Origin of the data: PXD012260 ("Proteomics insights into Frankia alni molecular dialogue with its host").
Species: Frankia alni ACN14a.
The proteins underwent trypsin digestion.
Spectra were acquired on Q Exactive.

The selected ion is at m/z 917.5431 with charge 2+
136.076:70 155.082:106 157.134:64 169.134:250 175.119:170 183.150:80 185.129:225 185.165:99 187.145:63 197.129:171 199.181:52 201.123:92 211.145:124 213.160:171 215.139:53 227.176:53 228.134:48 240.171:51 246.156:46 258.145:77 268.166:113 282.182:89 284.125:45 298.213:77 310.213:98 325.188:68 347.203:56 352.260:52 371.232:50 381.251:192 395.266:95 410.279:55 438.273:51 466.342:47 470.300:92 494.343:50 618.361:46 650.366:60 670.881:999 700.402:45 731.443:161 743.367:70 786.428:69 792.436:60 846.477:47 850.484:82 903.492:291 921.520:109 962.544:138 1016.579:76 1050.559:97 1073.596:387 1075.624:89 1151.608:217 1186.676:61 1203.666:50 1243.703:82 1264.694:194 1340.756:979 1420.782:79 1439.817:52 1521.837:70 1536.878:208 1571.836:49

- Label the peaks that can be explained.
  175.119 -> y1 +R, 246.156 -> y2 +A, 347.203 -> y3 +T, 618.361 -> y6 +TAV, 731.443 -> y7 +L, 846.477 -> y8 +D, 903.492 -> y9 +G, 1016.579 -> y10 +L, 1073.596 -> y11 +G, 1186.676 -> y12 +I, 1243.703 -> y13 +G, 1340.756 -> y14 +P, 670.881 -> y14++, 1439.817 -> y15 +V, 1536.878 -> y16 +P, 185.129 -> b2 +LA, 298.213 -> b3 +L, 395.266 -> b4 +P, 157.134 -> a2, 155.082 -> int(PG), 169.134 -> int(PV-CO), 183.150 -> int(LP-CO), 187.145 -> int(LT-CO), 197.129 -> int(PV), 201.123 -> int(VT), 211.145 -> int(LP), 215.139 -> int(LT), 228.134 -> int(GIG), 268.166 -> int(PGI), 282.182 -> int(ALP), 310.213 -> int(LPV), 325.188 -> int(PGIG), 381.251 -> int(ALPV), 438.273 -> int(PGIGL)

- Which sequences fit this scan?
  #1 LALPVPGIGLGDLTAVTAR, probability 0.99